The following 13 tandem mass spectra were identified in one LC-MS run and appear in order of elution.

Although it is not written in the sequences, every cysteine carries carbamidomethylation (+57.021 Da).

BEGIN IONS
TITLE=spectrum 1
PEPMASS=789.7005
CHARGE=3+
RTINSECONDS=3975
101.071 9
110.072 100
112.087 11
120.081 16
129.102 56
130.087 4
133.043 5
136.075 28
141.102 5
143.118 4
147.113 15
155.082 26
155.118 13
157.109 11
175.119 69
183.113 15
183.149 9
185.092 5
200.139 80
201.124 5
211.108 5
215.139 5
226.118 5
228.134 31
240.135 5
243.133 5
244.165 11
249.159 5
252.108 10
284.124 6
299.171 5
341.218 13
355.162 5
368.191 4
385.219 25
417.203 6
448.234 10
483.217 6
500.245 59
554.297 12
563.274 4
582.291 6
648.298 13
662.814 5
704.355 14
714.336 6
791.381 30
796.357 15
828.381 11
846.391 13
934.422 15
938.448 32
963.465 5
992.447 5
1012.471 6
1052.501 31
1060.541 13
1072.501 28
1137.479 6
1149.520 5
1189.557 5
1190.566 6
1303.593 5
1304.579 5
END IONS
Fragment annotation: 110.072 [Imm-H], 112.087 [Imm-R-NH3], 133.043 [Imm-C(cam)], 157.109 [y1-H2O], 175.119 [y1], 368.191 [b3-NH3], 385.219 [b3], 417.203 [b7-NH3^2+], 483.217 [b4-NH3], 500.245 [b4], 554.297 [y4], 648.298 [b11^2+], 714.336 [y5], 828.381 [y6], 934.422 [y15^2+], 1072.501 [y8]
Leading candidate: RIDDGHRLCGDLMNCLHER
Confidence in the match: 90%
Other possibilities: none
Precursor error: +0.3 ppm
Measured neutral mass: 2366.080 Da
Residues whose order the peaks leave open: R1-D3, G5-D11, L12-M13, L16-E18

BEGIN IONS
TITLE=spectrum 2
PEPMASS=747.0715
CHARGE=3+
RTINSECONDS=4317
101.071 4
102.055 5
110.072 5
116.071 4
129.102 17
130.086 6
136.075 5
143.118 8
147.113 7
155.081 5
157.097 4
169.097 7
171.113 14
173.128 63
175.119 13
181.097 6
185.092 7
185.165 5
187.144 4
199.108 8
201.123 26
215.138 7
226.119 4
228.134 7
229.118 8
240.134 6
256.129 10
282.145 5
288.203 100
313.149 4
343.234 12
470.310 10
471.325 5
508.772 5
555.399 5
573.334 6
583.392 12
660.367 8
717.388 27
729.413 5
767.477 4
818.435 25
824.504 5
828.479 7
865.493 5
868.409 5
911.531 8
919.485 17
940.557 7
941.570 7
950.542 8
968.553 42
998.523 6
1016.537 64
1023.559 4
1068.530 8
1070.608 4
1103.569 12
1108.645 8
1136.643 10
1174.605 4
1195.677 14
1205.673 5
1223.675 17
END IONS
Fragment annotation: 143.118 [int(AV-CO)], 155.081 [int(GP)], 157.097 [int(PS-CO)], 169.097 [int(PA)], 171.113 [int(AV)], 173.128 [a2], 175.119 [y1], 181.097 [int(PT-H2O)], 185.092 [int(PS)], 199.108 [int(PT)], 201.123 [b2], 226.119 [int(GPA)], 229.118 [int(DI)], 256.129 [int(PAS)], 288.203 [y2], 313.149 [int(SGPA)], 470.310 [b4], 508.772 [y10^2+], 555.399 [a5], 573.334 [y5], 583.392 [b5], 660.367 [y6], 717.388 [y7], 767.477 [b7], 818.435 [y8], 824.504 [b8], 911.531 [b9], 919.485 [y9], 940.557 [a10], 950.542 [b10-H2O], 968.553 [b10], 998.523 [y10-H2O], 1016.537 [y10], 1103.569 [y11], 1108.645 [a12], 1136.643 [b12], 1174.605 [y12], 1195.677 [a13], 1205.673 [b13-H2O], 1223.675 [b13]
Leading candidate: TVIRLPSGSGPASPTTGSAVDIR
Confidence in the match: 99%
Other possibilities: none
Precursor error: -1.8 ppm
Measured neutral mass: 2238.193 Da
Residues whose order the peaks leave open: T1-V2, I3-R4, P6-S7, A19-D21

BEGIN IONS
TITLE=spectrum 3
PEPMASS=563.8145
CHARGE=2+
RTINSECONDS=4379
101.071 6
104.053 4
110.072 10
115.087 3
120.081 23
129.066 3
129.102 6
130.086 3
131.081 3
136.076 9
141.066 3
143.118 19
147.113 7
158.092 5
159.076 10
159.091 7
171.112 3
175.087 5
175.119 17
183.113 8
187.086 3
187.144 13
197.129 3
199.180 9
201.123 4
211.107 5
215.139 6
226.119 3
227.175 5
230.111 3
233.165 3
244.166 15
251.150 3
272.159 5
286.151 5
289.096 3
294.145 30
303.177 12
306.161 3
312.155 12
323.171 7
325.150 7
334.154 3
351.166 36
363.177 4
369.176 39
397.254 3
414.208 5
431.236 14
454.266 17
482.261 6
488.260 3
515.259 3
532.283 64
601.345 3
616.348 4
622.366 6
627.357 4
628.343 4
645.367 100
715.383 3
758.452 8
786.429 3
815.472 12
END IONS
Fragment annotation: 101.071 [Imm-Q], 129.066 [int(GA)], 131.081 [int(TG-CO)], 141.066 [int(TG-H2O)], 143.118 [int(GI-CO)], 158.092 [y1-NH3], 159.076 [int(TG)], 171.112 [int(GI)], 175.119 [y1], 183.113 [a2], 187.144 [int(IT-CO)], 197.129 [int(IT-H2O)], 199.180 [int(II-CO)], 201.123 [int(VT)], 211.107 [b2], 215.139 [int(IT)], 227.175 [int(II)], 230.111 [int(TQ)], 272.159 [int(TGI)], 286.151 [y3-NH3], 294.145 [b3-H2O], 303.177 [y3], 312.155 [b3], 351.166 [b4-H2O], 369.176 [b4], 414.208 [y4-NH3], 431.236 [y4], 454.266 [a5], 482.261 [b5], 515.259 [y5-NH3], 532.283 [y5], 627.357 [y6-H2O], 628.343 [y6-NH3], 645.367 [y6], 758.452 [y7], 815.472 [y8]
Leading candidate: [Gln->pyro-Glu]-QVTGIITQGAR
Confidence in the match: 99%
Other possibilities: none
Precursor error: +0.2 ppm
Measured neutral mass: 1125.614 Da
Residues whose order the peaks leave open: Q1-V2, G9-A10

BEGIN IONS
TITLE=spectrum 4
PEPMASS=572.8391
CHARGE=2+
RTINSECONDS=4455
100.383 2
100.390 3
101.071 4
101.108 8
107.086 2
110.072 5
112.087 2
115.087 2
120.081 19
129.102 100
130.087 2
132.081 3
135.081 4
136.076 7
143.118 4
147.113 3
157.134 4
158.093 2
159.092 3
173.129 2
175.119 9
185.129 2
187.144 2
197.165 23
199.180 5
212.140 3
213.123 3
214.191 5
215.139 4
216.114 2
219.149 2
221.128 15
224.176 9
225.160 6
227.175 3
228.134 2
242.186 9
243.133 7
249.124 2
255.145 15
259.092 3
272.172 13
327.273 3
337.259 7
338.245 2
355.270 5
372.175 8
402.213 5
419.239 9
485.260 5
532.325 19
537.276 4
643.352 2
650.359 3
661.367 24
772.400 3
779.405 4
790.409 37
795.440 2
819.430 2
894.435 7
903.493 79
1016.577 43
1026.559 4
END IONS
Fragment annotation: 101.108 [a1], 112.087 [Imm-R-NH3], 120.081 [Imm-F], 158.093 [y1-NH3], 175.119 [y1], 199.180 [int(LL-CO)], 214.191 [a2], 215.139 [int(LE-CO)], 224.176 [b2-H2O], 225.160 [b2-NH3], 227.175 [int(LL)], 242.186 [b2], 243.133 [int(LE)], 255.145 [y2-NH3], 259.092 [int(EE)], 272.172 [y2], 327.273 [a3], 337.259 [b3-H2O], 338.245 [b3-NH3], 355.270 [b3], 372.175 [int(LEE)], 402.213 [y3-NH3], 419.239 [y3], 485.260 [int(LLEE)], 532.325 [y4], 643.352 [y5-H2O], 661.367 [y5], 772.400 [y6-H2O], 790.409 [y6], 903.493 [y7], 1016.577 [y8]
Leading candidate: KLLEEIFPR
Confidence in the match: 99%
Other possibilities: none
Precursor error: -1.4 ppm
Measured neutral mass: 1143.664 Da
Residues whose order the peaks leave open: none
Probably mixed in: TFDEIASGFR (2+, m/z 571.78): 249.124 [b2], 537.276 [y5], 650.359 [y6], 779.405 [y7], 894.435 [y8]

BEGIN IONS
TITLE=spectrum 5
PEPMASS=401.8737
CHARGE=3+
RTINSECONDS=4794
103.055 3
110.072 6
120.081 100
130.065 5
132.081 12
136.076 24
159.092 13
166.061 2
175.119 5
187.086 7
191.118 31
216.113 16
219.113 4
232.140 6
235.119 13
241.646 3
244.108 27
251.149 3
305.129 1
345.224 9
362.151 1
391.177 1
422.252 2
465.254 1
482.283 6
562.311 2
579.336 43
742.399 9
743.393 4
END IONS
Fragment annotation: 110.072 [Imm-H], 120.081 [Imm-F], 136.076 [Imm-Y], 159.092 [Imm-W], 175.119 [y1], 191.118 [a2], 216.113 [int(GW-CO)], 219.113 [b2], 232.140 [y2], 235.119 [int(PH)], 241.646 [y4^2+], 244.108 [int(GW)], 251.149 [int(HL)], 345.224 [y3], 391.177 [int(FGW)], 465.254 [y4-NH3], 482.283 [y4], 562.311 [y5-NH3], 579.336 [y5], 742.399 [y6]
Leading candidate: AFGWYPHLGR
Confidence in the match: 99%
Other possibilities: none
Precursor error: +0.6 ppm
Measured neutral mass: 1202.599 Da
Residues whose order the peaks leave open: A1-F2, G3-W4

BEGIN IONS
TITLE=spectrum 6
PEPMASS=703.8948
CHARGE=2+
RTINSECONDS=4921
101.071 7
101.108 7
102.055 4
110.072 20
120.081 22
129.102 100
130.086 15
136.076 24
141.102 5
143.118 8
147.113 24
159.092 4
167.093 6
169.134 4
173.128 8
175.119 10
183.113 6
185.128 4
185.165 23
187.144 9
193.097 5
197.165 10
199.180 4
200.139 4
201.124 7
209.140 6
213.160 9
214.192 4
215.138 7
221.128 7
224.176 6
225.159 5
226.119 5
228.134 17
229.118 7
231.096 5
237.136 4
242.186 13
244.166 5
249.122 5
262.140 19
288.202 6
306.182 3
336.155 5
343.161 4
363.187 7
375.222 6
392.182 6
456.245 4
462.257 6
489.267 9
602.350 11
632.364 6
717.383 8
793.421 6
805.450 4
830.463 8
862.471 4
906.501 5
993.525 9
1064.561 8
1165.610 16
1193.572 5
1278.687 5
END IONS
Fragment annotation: 101.108 [a1], 129.102 [y1-H2O], 130.086 [y1-NH3], 136.076 [Imm-Y], 147.113 [y1], 214.192 [a2], 224.176 [b2-H2O], 225.159 [b2-NH3], 242.186 [b2], 262.140 [y2], 336.155 [int(TAY)], 343.161 [int(DLN)], 375.222 [y3], 392.182 [int(YLD)], 456.245 [int(LDLN)], 489.267 [y4], 602.350 [y5], 717.383 [y6], 805.450 [b7], 830.463 [y7], 993.525 [y8], 1064.561 [y9], 1165.610 [y10], 1278.687 [y11]
Leading candidate: KLTAYLDLNLDK
Confidence in the match: 99%
Other possibilities: none
Precursor error: -4.7 ppm
Measured neutral mass: 1405.775 Da
Residues whose order the peaks leave open: none

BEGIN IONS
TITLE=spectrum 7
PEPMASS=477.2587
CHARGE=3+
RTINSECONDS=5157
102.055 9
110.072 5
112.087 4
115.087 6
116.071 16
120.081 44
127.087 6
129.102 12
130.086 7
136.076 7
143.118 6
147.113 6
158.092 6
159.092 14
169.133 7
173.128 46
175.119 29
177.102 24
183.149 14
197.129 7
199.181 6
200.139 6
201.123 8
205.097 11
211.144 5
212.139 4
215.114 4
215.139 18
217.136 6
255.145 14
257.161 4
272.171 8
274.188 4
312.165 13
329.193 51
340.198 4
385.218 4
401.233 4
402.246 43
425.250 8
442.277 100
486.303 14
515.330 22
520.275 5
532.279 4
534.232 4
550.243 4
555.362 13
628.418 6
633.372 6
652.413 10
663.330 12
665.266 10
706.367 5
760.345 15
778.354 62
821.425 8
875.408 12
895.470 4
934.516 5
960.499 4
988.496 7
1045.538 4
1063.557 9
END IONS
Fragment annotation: 112.087 [Imm-R-NH3], 120.081 [Imm-F], 158.092 [y1-NH3], 175.119 [y1], 183.149 [int(PL-CO)], 211.144 [int(PL)], 217.136 [a2], 255.145 [y2-NH3], 272.171 [y2], 312.165 [y3-NH3], 329.193 [y3], 401.233 [b3], 425.250 [y4-NH3], 442.277 [y4], 534.232 [int(RFDD)], 550.243 [int(MRFD)], 555.362 [y5], 652.413 [y6], 663.330 [b5], 760.345 [b6-H2O], 778.354 [b6], 875.408 [b7], 960.499 [a8], 988.496 [b8]
Leading candidate: LMRFDDPLLGPR
Confidence in the match: 99%
Other possibilities: none
Precursor error: -0.3 ppm
Measured neutral mass: 1428.754 Da
Residues whose order the peaks leave open: L1-R3, F4-D5

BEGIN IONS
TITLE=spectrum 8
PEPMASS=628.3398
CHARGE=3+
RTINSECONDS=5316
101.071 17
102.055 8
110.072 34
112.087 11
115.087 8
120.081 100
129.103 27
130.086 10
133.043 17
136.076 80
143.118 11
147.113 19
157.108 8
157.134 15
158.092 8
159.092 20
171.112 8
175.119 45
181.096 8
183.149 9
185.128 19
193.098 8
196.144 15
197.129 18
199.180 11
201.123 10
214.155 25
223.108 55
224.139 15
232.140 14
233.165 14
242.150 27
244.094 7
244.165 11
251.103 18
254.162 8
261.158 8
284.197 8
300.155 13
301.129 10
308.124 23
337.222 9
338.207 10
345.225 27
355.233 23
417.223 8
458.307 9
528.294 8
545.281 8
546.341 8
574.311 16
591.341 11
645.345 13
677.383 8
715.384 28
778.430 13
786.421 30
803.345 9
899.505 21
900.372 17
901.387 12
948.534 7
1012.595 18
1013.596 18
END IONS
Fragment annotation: 112.087 [Imm-R-NH3], 133.043 [Imm-C(cam)], 136.076 [Imm-Y], 157.108 [y1-H2O], 158.092 [y1-NH3], 175.119 [y1], 546.341 [b4], 574.311 [y4-NH3], 591.341 [y4], 645.345 [y5-NH3], 677.383 [b5], 778.430 [b6], 948.534 [b8]
Leading candidate: RLYIMTLGCLAPYRR
Confidence in the match: 90%
Other possibilities: none
Precursor error: -5.0 ppm
Measured neutral mass: 1881.998 Da
Residues whose order the peaks leave open: R1-I4, L7-G8, C9-A11, P12-R14

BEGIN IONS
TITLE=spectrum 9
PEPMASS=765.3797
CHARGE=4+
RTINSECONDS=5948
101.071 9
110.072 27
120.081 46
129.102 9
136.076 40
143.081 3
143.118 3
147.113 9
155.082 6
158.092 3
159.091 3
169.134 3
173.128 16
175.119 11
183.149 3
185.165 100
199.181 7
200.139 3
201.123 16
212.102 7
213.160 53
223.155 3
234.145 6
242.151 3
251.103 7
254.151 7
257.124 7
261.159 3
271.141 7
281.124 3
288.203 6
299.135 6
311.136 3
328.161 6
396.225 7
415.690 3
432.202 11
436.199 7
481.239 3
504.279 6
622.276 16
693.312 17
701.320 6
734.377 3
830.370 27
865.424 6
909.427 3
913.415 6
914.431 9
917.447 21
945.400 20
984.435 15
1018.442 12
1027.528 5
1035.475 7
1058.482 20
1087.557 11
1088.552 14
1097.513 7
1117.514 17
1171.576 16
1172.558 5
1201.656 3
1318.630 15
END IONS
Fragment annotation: 110.072 [Imm-H], 120.081 [Imm-F], 158.092 [y1-NH3], 159.091 [Imm-W], 173.128 [int(VT-CO)], 175.119 [y1], 185.165 [a2], 201.123 [int(VT)], 212.102 [int(PN)], 213.160 [b2], 261.159 [int(IF)], 281.124 [int(PNS-H2O)], 299.135 [int(PNS)], 415.690 [y6^2+], 436.199 [y3], 622.276 [y4], 693.312 [y5], 830.370 [y6], 865.424 [y14^2+], 914.431 [y15-NH3^2+], 945.400 [y7], 1058.482 [y8], 1171.576 [y9], 1318.630 [y10]
Leading candidate: VIVTSESGVRADDPNSIFLIDHAWTCR
Confidence in the match: 90%
Other possibilities: none
Precursor error: -2.7 ppm
Measured neutral mass: 3057.490 Da
Residues whose order the peaks leave open: V1-I2, V3-D13, P14-I17, T25-C26

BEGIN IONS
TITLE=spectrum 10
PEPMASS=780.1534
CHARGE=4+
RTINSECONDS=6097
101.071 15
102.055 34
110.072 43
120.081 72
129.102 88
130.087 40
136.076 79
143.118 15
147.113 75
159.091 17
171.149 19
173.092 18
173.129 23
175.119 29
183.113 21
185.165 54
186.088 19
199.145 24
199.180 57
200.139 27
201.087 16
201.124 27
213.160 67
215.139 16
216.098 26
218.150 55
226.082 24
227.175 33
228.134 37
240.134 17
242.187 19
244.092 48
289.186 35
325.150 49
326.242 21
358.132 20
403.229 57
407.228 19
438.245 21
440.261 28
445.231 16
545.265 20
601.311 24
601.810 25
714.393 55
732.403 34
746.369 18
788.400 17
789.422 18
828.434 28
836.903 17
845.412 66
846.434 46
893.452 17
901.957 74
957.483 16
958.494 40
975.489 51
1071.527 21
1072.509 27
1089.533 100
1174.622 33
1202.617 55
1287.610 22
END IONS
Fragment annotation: 102.055 [a1], 129.102 [y1-H2O], 130.087 [y1-NH3], 136.076 [Imm-Y], 147.113 [y1], 173.092 [a2], 186.088 [int(NA)], 199.180 [int(LI-CO)], 200.139 [y2-H2O], 201.087 [b2], 201.124 [y2-NH3], 216.098 [int(NT)], 218.150 [y2], 226.082 [int(NE-H2O)], 227.175 [int(LI)], 228.134 [int(IN)], 244.092 [int(NE)], 289.186 [y3], 358.132 [int(NEN)], 403.229 [y4], 438.245 [b4-H2O], 545.265 [b9^2+], 601.311 [b5-H2O], 601.810 [b10^2+], 714.393 [b6-H2O], 732.403 [b6], 788.400 [y14^2+], 789.422 [y7], 828.434 [b7-H2O], 836.903 [y15-NH3^2+], 845.412 [y15^2+], 893.452 [y16-NH3^2+], 901.957 [y16^2+], 957.483 [b8-H2O], 958.494 [y17^2+], 975.489 [b8], 1071.527 [b9-H2O], 1072.509 [b9-NH3], 1089.533 [b9], 1174.622 [a10], 1202.617 [b10]
Leading candidate: EAVRYINENLIINTDELGRDCLINAAK
Confidence in the match: 99%
Other possibilities: none
Precursor error: -2.5 ppm
Measured neutral mass: 3116.584 Da
Residues whose order the peaks leave open: E1-A2, V3-I6, N7-E8, T14-D20, C21-I23

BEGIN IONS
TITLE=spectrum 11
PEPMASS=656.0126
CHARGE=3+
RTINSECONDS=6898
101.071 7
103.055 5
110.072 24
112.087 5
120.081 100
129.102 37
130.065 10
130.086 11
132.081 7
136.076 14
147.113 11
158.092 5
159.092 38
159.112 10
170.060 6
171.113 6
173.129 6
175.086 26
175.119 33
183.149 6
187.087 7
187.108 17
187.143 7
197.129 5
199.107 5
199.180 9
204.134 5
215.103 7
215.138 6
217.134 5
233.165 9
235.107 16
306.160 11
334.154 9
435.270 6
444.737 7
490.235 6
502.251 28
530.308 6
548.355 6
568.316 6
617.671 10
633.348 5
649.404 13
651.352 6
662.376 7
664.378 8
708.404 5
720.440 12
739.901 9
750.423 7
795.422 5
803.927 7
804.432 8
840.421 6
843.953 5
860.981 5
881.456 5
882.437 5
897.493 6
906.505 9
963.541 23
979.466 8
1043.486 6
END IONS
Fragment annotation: 112.087 [Imm-R-NH3], 120.081 [Imm-F], 158.092 [y1-NH3], 159.092 [Imm-W], 175.119 [y1], 187.108 [int(VD-CO)], 187.143 [int(TL-CO)], 197.129 [int(TL-H2O)], 215.103 [int(VD)], 215.138 [int(TL)], 235.107 [a2], 435.270 [y3], 444.737 [b7^2+], 502.251 [b8^2+], 530.308 [y13^3+], 548.355 [y4], 617.671 [y15^3+], 649.404 [y5], 720.440 [y6], 843.953 [y14-NH3^2+], 963.541 [y8], 1043.486 [b9-NH3]
Leading candidate: DFDRVRVDGWATLFLR
Confidence in the match: 99%
Other possibilities: none
Precursor error: -3.1 ppm
Measured neutral mass: 1965.016 Da
Residues whose order the peaks leave open: F2-D3, R4-V7, G9-W10, F14-L15

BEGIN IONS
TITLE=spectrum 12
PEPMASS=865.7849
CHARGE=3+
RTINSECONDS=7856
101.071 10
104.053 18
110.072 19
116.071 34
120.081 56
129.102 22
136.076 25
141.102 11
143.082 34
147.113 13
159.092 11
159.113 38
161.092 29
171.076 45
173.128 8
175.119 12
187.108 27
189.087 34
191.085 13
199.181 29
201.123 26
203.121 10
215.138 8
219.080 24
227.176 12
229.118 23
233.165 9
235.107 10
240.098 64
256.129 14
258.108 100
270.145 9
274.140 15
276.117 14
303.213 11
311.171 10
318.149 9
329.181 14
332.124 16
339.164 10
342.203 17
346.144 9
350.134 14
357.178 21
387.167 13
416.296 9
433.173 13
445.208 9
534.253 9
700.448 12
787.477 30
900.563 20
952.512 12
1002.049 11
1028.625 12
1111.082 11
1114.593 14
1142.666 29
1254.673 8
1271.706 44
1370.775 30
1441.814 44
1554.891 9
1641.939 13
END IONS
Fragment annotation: 101.071 [Imm-Q], 104.053 [Imm-M], 120.081 [Imm-F], 129.102 [y1-H2O], 147.113 [y1], 159.113 [int(SV-CO)], 161.092 [a2], 171.076 [b2-H2O], 173.128 [int(SI-CO)], 187.108 [int(SV)], 189.087 [b2], 191.085 [int(SM-CO)], 199.181 [int(LL-CO)], 201.123 [int(SI)], 219.080 [int(SM)], 227.176 [int(LL)], 229.118 [int(VE)], 235.107 [int(FS)], 256.129 [int(SVS-H2O)], 258.108 [b3-H2O], 274.140 [int(SVS)], 276.117 [b3], 303.213 [y2], 311.171 [int(QLS-H2O)], 318.149 [int(VSM)], 329.181 [int(QLS)], 332.124 [int(DFS-H2O)], 346.144 [int(MVD)], 350.134 [int(DFS)], 357.178 [b4-H2O], 416.296 [y3], 433.173 [int(SMVD)], 700.448 [y6], 787.477 [y7], 900.563 [y8], 952.512 [y17^2+], 1002.049 [y18^2+], 1028.625 [y9], 1111.082 [y20^2+], 1142.666 [y10], 1254.673 [y23^2+], 1271.706 [y11], 1370.775 [y12], 1441.814 [y13], 1554.891 [y14], 1641.939 [y15]
Leading candidate: STSVSMVDFSIAVENQLSGNLLRK
Confidence in the match: 99%
Other possibilities: none
Precursor error: -1.7 ppm
Measured neutral mass: 2594.333 Da
Residues whose order the peaks leave open: S5-M6, D8-F9, G19-L21

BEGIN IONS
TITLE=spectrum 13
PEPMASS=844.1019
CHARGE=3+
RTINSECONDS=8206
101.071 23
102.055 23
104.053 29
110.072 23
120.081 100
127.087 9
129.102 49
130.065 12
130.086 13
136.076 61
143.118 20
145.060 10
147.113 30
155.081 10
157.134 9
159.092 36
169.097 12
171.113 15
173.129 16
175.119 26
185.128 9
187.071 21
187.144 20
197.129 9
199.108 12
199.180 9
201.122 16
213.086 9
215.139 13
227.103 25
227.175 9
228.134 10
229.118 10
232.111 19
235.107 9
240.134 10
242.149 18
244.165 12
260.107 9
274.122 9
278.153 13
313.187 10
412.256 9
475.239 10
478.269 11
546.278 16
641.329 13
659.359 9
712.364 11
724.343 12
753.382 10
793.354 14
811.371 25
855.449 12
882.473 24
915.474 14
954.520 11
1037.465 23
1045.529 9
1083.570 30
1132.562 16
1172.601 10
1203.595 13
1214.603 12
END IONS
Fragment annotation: 102.055 [Imm-E], 104.053 [Imm-M], 129.102 [y1-H2O], 130.086 [y1-NH3], 136.076 [Imm-Y], 143.118 [a2], 147.113 [y1], 171.113 [b2], 242.149 [b3], 278.153 [y2], 313.187 [b4], 412.256 [b5], 478.269 [y4], 641.329 [y5], 712.364 [y6], 855.449 [b9], 882.473 [y8], 954.520 [b10], 1045.529 [y9], 1083.570 [b11], 1132.562 [y10], 1203.595 [y11], 1214.603 [b12]
Leading candidate: GIAAVKEDAVEMLASYGLAYSLMK
Confidence in the match: 99%
Other possibilities: none
Precursor error: -0.8 ppm
Measured neutral mass: 2529.284 Da
Residues whose order the peaks leave open: G1-I2, K6-A9, G17-L18, S21-L22

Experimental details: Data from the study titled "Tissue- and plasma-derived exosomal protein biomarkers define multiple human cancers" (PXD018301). The study's record names Homo sapiens and Mus musculus. Recorded for this sample: strain: Pan02 (pancreatic cancer cell line); material: exosomes from cell culture supernatant; extract: sequential ultracentrifugation, tryptic digest. Proteins were subjected to digestion with trypsin. Tandem mass spectra were obtained by HCD.